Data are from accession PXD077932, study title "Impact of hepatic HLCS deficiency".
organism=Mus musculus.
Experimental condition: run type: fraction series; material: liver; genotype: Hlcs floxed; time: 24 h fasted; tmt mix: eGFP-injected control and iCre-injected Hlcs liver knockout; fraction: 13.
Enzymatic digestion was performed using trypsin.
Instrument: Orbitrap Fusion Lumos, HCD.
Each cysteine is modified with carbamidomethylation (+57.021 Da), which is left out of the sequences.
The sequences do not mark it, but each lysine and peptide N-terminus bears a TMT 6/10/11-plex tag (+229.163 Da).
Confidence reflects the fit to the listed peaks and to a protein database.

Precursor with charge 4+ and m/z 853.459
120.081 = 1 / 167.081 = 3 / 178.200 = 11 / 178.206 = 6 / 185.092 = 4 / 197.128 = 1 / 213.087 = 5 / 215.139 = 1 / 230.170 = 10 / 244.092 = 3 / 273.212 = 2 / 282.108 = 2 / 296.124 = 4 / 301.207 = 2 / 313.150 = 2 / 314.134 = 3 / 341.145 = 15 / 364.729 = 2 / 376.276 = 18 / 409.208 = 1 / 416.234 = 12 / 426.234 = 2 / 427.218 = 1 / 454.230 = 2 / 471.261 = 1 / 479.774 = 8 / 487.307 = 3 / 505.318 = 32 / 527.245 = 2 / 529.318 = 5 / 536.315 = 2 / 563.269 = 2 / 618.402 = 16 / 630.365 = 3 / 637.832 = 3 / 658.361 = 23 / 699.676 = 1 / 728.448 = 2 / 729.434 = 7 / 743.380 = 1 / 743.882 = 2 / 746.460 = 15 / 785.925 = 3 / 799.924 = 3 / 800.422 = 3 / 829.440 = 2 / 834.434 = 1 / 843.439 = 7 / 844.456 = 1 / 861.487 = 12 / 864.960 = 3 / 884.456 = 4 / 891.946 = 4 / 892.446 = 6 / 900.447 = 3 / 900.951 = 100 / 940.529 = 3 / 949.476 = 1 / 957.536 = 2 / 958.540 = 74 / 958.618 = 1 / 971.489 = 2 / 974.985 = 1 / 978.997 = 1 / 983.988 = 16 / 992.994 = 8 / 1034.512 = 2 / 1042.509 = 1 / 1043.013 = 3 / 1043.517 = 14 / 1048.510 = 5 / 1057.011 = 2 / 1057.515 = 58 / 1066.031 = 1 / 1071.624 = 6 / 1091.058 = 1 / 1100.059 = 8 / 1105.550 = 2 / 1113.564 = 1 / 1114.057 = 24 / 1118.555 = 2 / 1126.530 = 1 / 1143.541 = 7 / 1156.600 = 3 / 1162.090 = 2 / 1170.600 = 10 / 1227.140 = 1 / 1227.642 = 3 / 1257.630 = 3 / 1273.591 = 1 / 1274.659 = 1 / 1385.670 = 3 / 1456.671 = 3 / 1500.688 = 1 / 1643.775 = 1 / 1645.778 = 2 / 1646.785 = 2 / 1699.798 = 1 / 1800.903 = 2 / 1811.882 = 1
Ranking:
* ADLEPESFRPNLSDPSELLLPDQIEK (99%)
Mods: only the fixed ones; Molecular formula: C146[13C]8H246N34[15N]2O50; Bond coverage: 23 of 25; Protein match: Oxidation resistance protein 1 (Oxr1, Q4KMM3); Position in protein: 689-714; Taxon: Mus musculus; Order not shown by the fragments: P5-E6, P10-N11
Peak labels:
120.081 → imm. F
167.081 → int PS-H2O
185.092 → int PS
213.087 → int DP
230.170 → whole tag
244.092 → int DQ
273.212 → a(1)+
296.124 → int PES-H2O
301.207 → b(1)+
314.134 → int PES
341.145 → int PDQ
364.729 → y(4)-H2O++
376.276 → y(1)+
416.234 → b(2)+
427.218 → int PSEL
454.230 → int LPDQ
471.261 → y(6)-NH3++
479.774 → y(6)++
487.307 → y(2)-H2O+
505.318 → y(2)+
527.245 → int PNLSD
529.318 → b(3)+
536.315 → y(7)++
618.402 → y(3)+
630.365 → a(4)+
637.832 → b(9)++
658.361 → b(4)+
728.448 → y(4)-H2O+
729.434 → y(4)-NH3+
743.380 → b(11)++
743.882 → b(11)++ isotope
746.460 → y(4)+
799.924 → b(12)++
800.422 → b(12)++ isotope
834.434 → b(13)-H2O++
843.439 → b(13)++
844.456 → y(5)-NH3+
861.487 → y(5)+
884.456 → b(6)+
891.946 → b(14)-H2O++
892.446 → b(14)-NH3++
900.951 → b(14)++
940.529 → y(6)-H2O+
949.476 → b(15)++
958.540 → y(6)+
971.489 → b(7)+
983.988 → b(16)-H2O++
992.994 → b(16)++
1048.510 → b(17)-H2O++
1057.515 → b(17)++
1071.624 → y(7)+
1105.550 → b(18)-NH3++
1114.057 → b(18)++
1118.555 → b(8)+
1162.090 → b(19)-NH3++
1170.600 → b(19)++
1227.140 → b(20)++
1227.642 → b(20)++ isotope
1257.630 → b(9)-NH3+
1274.659 → b(9)+
1800.903 → b(14)+